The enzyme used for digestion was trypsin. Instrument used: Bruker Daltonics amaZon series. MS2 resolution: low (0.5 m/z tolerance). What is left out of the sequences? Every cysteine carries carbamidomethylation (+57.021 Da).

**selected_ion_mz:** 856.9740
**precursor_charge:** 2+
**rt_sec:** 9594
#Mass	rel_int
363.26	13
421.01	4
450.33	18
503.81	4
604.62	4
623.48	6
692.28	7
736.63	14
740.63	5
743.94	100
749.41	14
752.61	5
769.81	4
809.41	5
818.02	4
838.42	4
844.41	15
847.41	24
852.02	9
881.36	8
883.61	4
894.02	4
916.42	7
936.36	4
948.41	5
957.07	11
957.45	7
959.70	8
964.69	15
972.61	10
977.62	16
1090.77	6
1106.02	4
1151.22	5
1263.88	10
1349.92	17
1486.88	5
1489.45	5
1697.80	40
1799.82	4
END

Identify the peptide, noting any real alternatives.
LIPLWIIDGEISSEK
Conf.: confident, 99%

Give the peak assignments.
363.26 is y3; 450.33 is y4; 623.48 is b5; 736.63 is b6; 743.94 is y13²⁺; 749.41 is y7; 959.70 is y9-H2O; 964.69 is b8; 977.62 is y9; 1090.77 is y10; 1263.88 is b11; 1486.88 is y13